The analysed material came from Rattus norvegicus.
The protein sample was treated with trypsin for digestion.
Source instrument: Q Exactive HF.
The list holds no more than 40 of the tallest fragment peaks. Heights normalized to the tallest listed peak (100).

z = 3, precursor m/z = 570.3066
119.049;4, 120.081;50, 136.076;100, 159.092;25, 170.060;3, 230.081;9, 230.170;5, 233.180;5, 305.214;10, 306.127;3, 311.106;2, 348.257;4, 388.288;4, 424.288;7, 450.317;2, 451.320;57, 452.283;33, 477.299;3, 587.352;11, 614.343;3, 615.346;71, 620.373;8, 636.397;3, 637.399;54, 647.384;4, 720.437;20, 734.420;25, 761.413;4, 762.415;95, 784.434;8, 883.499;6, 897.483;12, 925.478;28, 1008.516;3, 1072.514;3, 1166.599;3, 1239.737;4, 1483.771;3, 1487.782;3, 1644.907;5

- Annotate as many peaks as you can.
  120.081 is imm(F) | 136.076 is imm(Y) | 159.092 is imm(W) | 305.214 is cleaved tag | 311.106 is internal YM(ox) | 424.288 is a1 | 451.320 is y1 | 452.283 is b1 | 587.352 is a2 | 615.346 is b2 | 620.373 is y2-NH3 | 637.399 is y2 | 720.437 is y3-CH4SO | 734.420 is a3 | 762.415 is b3 | 784.434 is y3 | 883.499 is y4-CH4SO | 897.483 is a4 | 925.478 is b4 | 1008.516 is b5-CH4SO | 1072.514 is b5

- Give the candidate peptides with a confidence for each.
  * (tmtpro)-FYFYM(ox)WK(tmtpro) 99%

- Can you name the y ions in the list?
  y1, y2 and y3.